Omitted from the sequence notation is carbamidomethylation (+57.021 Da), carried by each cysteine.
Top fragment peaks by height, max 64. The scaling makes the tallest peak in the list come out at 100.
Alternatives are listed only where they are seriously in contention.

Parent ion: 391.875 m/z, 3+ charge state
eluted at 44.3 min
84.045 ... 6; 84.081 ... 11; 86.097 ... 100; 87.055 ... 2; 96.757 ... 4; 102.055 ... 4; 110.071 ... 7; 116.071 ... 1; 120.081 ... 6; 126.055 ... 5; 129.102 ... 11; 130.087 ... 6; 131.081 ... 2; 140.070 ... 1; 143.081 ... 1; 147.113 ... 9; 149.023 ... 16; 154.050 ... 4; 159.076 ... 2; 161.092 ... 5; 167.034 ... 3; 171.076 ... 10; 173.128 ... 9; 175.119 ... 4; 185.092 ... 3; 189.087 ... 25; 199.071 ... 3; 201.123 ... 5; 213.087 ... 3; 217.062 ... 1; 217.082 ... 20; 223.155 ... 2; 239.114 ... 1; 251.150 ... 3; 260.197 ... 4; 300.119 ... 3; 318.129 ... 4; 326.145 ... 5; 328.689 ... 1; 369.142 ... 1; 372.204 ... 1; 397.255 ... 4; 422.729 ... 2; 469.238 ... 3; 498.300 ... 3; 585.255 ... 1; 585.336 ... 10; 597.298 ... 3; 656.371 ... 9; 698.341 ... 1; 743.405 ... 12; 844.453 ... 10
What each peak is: 147.113 (y1); 260.197 (y2); 397.255 (y3); 498.300 (y4); 585.336 (y5); 656.371 (y6); 328.689 (y6++); 743.405 (y7); 372.204 (y7++); 844.453 (y8); 422.729 (y8++); 201.123 (b2); 129.102 (y1-H2O); 130.087 (y1-NH3); 173.128 (a2); 131.081 (int(SA-CO)); 159.076 (int(SA)); 161.092 (int(TS-CO)); 171.076 (int(TS-H2O)); 189.087 (int(TS)); 199.071 (int(SE-H2O)); 217.082 (int(SE)); 223.155 (int(HI-CO)); 239.114 (int(TH)); 251.150 (int(HI)); 300.119 (int(SET-H2O)); 318.129 (int(SET)); 326.145 (int(STH)); 84.045 (imm(E-H2O)); 84.081 (imm(K-NH3)); 86.097 (imm(L/I)); 102.055 (imm(E)); 110.071 (imm(H))
Best hit: ISETSASTHIK
Assignment confidence: very strong
Modified residues: none; Elemental formula: C49H84N14O19; Monoisotopic mass: 1172.6037 Da; Bonds covered: 9 of 10; Measured neutral mass: 1172.603 Da; Order taken from the database: I1-S2

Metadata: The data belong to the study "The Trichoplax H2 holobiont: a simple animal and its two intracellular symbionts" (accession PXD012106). Source species: Trichoplax sp. H2. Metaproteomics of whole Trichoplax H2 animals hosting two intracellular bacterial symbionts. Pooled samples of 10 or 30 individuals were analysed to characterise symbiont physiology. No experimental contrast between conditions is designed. Protease used: trypsin. The measurements used Q Exactive as the mass spectrometer and HCD for fragmentation.